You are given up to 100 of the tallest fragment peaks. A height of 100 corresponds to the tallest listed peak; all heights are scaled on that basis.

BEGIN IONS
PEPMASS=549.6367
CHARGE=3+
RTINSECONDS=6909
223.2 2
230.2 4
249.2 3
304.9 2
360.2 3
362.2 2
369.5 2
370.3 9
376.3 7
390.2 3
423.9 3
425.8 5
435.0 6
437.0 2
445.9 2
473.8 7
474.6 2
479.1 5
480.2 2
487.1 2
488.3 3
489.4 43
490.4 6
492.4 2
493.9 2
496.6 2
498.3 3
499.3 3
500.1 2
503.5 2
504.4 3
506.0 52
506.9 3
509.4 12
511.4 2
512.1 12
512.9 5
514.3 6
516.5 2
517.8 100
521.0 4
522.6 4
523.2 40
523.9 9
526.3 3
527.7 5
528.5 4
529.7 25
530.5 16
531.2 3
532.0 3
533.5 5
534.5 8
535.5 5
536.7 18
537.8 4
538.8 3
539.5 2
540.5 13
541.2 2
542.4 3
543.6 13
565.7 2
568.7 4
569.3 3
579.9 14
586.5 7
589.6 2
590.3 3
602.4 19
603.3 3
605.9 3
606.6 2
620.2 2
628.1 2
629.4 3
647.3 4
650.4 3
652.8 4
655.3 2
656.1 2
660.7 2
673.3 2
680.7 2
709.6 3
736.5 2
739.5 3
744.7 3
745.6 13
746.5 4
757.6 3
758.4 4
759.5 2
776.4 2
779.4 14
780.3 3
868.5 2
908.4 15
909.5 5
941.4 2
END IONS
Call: (+229.16)-C(+57.02)PYEEHIK(+229.16)L
Assignment confidence: 0.99
Modified residues: a TMT 6/10/11-plex tag on the N-terminus, carbamidomethylation on C1 and a TMT 6/10/11-plex tag on K8
Elemental formula: C69[13C]8H121N15[15N]2O20S
Theoretical neutral mass: 1645.8904 Da
Error: -1.3 ppm
Cleavages seen: 6 of 8
Measured neutral mass: 1645.888 Da
Order not fixed by the main ion series: C1-Y3
Peak assignments: 370.3 -> y4^2, 489.4 -> y2, 490.4 -> y2 isotope, 506.0 -> b8^3, 523.2 -> b6^2, 543.6 -> precursor-18^3, 579.9 -> b7^2, 602.4 -> y3, 603.3 -> y3 isotope, 650.4 -> b3, 739.5 -> y4, 779.4 -> b4, 780.3 -> b4 isotope, 908.4 -> b5, 909.5 -> b5 isotope

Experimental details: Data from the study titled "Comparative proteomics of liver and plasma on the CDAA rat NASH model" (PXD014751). The sample was sourced from Rattus norvegicus. Experimental condition: strain: Han Wistar (RjHan:WI); time: 12 weeks on diet; diet: CDAA and CSAA animals mixed in one TMT plex. Digestion was done with trypsin. Acquisition details: instrument Orbitrap Fusion Lumos, fragmentation CID. MS2 resolution: low (0.5 m/z tolerance).